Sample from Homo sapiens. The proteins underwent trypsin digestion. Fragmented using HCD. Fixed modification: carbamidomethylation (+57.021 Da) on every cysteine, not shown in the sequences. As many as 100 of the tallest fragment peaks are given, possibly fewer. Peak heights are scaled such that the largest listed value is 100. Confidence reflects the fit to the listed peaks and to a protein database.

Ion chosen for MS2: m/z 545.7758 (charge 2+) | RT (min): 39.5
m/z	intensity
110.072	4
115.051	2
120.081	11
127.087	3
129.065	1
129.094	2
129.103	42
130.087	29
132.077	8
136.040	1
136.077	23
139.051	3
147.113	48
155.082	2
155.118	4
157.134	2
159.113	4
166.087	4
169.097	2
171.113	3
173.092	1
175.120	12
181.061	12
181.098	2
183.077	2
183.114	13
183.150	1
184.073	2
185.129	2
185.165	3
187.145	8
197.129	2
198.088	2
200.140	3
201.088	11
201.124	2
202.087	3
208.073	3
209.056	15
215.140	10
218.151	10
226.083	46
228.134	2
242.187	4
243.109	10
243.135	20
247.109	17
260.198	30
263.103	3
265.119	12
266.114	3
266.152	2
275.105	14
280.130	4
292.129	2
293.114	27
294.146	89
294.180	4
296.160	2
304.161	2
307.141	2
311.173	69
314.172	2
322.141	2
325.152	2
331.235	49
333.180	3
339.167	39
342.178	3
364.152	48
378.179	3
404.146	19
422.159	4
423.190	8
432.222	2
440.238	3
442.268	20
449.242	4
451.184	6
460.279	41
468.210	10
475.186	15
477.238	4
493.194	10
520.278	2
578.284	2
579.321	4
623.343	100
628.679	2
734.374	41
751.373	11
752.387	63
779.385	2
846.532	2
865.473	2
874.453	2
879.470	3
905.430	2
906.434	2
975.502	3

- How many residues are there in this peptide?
  Peptide length = 9 residues.

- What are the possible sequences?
  [-17.0265]-QNIEYEALK (99%)

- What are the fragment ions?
  y5+	623.343
a3+	311.173
y6+	752.387
y3+	331.235
int(YEA)	364.152
y1+	147.113
b2+	226.083
y1-H2O+	129.103
y4+	460.279
y6-H2O+	734.374
b3+	339.167
y2+	260.198
y1-NH3+	130.087
int(EY)	293.114
immonium Y	136.077
y4-H2O+	442.268
int(IE)	243.135
int(EYE-H2O)	404.146
b2-NH3+	209.056
int(EY-H2O)	275.105
int(EY-CO)	265.119
int(EA)	201.088
b4+	468.210
int(EYEA)	493.194
int(IE-CO)	215.140
b4-NH3+	451.184
int(YEAL)	477.238
int(EYE)	422.159
y2-H2O+	242.187
b2-H2O+	208.073
int(NI-CO)	200.140
int(AL)	185.129
int(AL-CO)	157.134
a2+	198.088
y7+	865.473
int(EAL)	314.172
int(EAL-H2O)	296.160
b3-NH3+	322.141
int(NI)	228.134
int(EA-H2O)	183.077
int(EA-CO)	173.092